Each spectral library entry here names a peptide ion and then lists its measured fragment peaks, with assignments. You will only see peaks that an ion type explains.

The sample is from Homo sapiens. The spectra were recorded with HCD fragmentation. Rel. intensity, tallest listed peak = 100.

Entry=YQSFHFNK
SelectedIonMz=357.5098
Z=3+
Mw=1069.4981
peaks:
110.073; 14% [immonium H] / 120.082; 15% [immonium F] / 129.103; 18% [y1-H2O] / 130.088; 7% [y1-NH3] / 136.077; 100% [immonium Y] / 147.114; 9% [y1] / 207.115; 12% [int SF-CO] / 235.110; 2% [int SF] /
244.132; 3% [y2-NH3] / 257.142; 4% [int FH-CO] / 261.158; 9% [y2] / 262.122; 2% [int FN] / 273.147; 9% [y4(2+)] / 275.106; 2% [b2-NH3] / 285.137; 12% [int FH] / 292.132; 2% [b2] /
346.684; 5% [y5(2+)] / 354.159; 3% [int SFH-H2O] / 372.169; 6% [int SFH] / 390.198; 7% [y6(2+)] / 399.179; 2% [int HFN] / 408.228; 15% [y3] / 432.209; 2% [int FHF] / 445.224; 10% [y7-H2O(2+)] /
445.716; 28% [y7-NH3(2+)] / 454.226; 2% [y7(2+)] / 519.242; 2% [int SFHF] / 527.279; 2% [y4-H2O] / 545.288; 12% [y4] / 692.360; 2% [y5] / 779.391; 2% [y6]
END
Confidence: 99%

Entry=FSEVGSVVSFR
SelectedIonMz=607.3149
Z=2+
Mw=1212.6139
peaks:
120.080; 42% [immonium F] / 158.092; 2% [y1-NH3] / 175.118; 9% [y1] / 189.086; 3% [int SE-CO] / 199.070; 7% [int SE-H2O] / 201.122; 7% [int EV-CO] / 207.112; 24% [a2] / 211.107; 2% [int EV-H2O] /
217.080; 5% [int SE] / 217.096; 28% [b2-H2O] / 226.117; 4% [int VGS-H2O] / 229.117; 3% [int EV] / 235.107; 20% [b2] / 244.128; 2% [int VGS] / 298.139; 2% [int SEV-H2O] / 305.159; 3% [y2-NH3] /
316.148; 5% [int SEV] / 322.186; 4% [y2] / 343.196; 2% [int VGSV] / 346.138; 39% [b3-H2O] / 364.148; 19% [b3] / 373.169; 1% [int SEVG] / 392.191; 6% [y3-NH3] / 409.217; 16% [y3] /
435.222; 5% [a4] / 445.205; 1% [b4-H2O] / 463.215; 3% [b4] / 491.259; 2% [y4-NH3] / 508.286; 21% [y4] / 694.385; 18% [y6] / 733.395; 4% [y7-H2O] / 751.406; 100% [y7] /
832.463; 2% [y8-H2O] / 850.474; 39% [y8] / 961.506; 4% [y9-H2O] / 979.516; 21% [y9] / 1048.536; 2% [y10-H2O] / 1066.548; 13% [y10]
END
Confidence: 99%

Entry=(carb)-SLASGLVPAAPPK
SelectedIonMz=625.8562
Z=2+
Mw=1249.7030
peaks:
129.102; 51% [y1-H2O] / 130.086; 12% [y1-NH3] / 141.102; 4% [int PA-CO] / 143.117; 3% [int GL-CO] / 147.112; 17% [y1] / 157.133; 4% [int LA-CO] / 159.076; 6% [int AS] / 169.097; 5% [int PA] /
169.133; 6% [int VP-CO] / 171.112; 4% [int GL] / 185.128; 4% [int LA] / 197.128; 5% [int VP] / 198.087; 4% [int ASG-H2O] / 216.097; 4% [int ASG] / 226.118; 57% [b2-H2O] / 226.154; 5% [y2-H2O] /
240.133; 8% [int PAA] / 244.128; 42% [b2] / 244.165; 22% [y2] / 258.143; 8% [int SGL] / 268.165; 3% [int VPA] / 272.162; 5% [int LAS] / 315.165; 37% [b3] / 323.207; 7% [y3-H2O] /
329.180; 4% [int LASG] / 339.201; 4% [int VPAA] / 341.217; 100% [y3] / 357.212; 4% [int SGLV] / 384.187; 6% [b4-H2O] / 402.197; 4% [b4] / 412.255; 11% [y4] / 441.207; 29% [b5-H2O] /
459.218; 11% [b5] / 495.292; 4% [y11-H2O(2+)] / 554.288; 3% [b6-H2O] / 572.303; 9% [b6] / 580.343; 57% [y6] / 679.411; 19% [y7] / 792.494; 7% [y8] / 849.516; 21% [y9] /
936.548; 30% [y10] / 989.579; 4% [y11-H2O] / 1007.588; 10% [y11]
END
Confidence: 99%

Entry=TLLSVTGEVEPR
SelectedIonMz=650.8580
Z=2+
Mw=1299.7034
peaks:
159.077; 1% [int TG] / 173.128; 3% [int LS-CO] / 175.119; 5% [y1] / 183.113; 1% [int LS-H2O] / 187.144; 87% [a2] / 199.181; 1% [int LL-CO] / 201.123; 11% [int LS] / 215.139; 79% [b2] /
227.176; 1% [int LL] / 255.145; 6% [y2-NH3] / 270.145; 3% [int SVT-H2O] / 272.172; 40% [y2] / 288.155; 3% [int SVT] / 310.210; 1% [b3-H2O] / 328.223; 13% [b3] / 397.244; 23% [b4-H2O] /
401.215; 3% [y3] / 415.255; 7% [b4] / 496.315; 5% [b5-H2O] / 500.283; 13% [y4] / 534.790; 3% [y10-H2O(2+)] / 629.326; 8% [y5] / 686.346; 54% [y6] / 787.394; 100% [y7] /
886.463; 33% [y8] / 955.485; 4% [y9-H2O] / 973.495; 85% [y9] / 1068.572; 3% [y10-H2O] / 1086.580; 53% [y10]
END
Confidence: 99%